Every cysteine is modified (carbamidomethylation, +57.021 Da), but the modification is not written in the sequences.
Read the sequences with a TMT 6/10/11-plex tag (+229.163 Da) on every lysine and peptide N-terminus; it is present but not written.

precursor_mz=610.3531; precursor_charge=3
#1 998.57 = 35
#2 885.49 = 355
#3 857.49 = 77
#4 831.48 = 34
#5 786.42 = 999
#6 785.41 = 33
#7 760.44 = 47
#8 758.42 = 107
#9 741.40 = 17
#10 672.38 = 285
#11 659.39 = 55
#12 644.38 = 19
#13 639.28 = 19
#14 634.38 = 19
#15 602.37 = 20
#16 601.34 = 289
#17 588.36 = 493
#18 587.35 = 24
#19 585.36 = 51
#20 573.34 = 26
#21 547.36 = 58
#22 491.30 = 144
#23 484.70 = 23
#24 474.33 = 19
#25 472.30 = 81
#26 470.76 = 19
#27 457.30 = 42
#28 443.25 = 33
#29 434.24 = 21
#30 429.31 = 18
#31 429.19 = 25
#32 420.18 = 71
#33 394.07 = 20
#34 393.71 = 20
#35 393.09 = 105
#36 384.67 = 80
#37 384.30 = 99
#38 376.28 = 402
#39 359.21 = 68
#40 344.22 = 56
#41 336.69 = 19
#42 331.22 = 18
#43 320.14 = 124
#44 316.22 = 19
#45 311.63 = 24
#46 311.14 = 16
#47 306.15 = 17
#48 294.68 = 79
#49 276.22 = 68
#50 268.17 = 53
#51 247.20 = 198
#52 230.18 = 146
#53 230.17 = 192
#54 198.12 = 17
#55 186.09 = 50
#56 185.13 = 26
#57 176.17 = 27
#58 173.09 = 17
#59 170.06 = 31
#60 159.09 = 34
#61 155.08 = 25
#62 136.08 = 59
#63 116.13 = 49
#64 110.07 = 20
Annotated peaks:
m/z 376.28: y1
m/z 491.30: y2
m/z 588.36: y3
m/z 294.68: y3²⁺
m/z 659.39: y4
m/z 760.44: y5
m/z 831.48: y6
m/z 359.21: b1
m/z 472.30: b2
m/z 601.34: b3
m/z 672.38: b4
m/z 786.42: b5
m/z 885.49: b6
m/z 998.57: b7
m/z 331.22: a1
m/z 573.34: a3
m/z 644.38: a4
m/z 758.42: a5
m/z 857.49: a6
m/z 155.08: int(AT-H2O)
m/z 173.09: int(AT)
m/z 185.13: int(LA)
m/z 186.09: int(AN)
m/z 230.17: tag ion
Match: ELEANVLATAPDK
Posterior probability: 99%
Not ruled out: -
PTMs: only the fixed ones
Calculated mass: 1828.0348 Da
Precursor mass error: +1.5 ppm
Cleavages seen: 12 of 12
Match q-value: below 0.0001
Taxon: Homo sapiens
Measured neutral mass: 1828.037 Da
Order taken from the database: none

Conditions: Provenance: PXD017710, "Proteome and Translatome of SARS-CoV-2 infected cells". The sample under study is from Homo sapiens. Sample details: run type: fraction series; material: cells; fraction: 3. Protease: trypsin. Instrument: Q Exactive HF; fragmentation: HCD.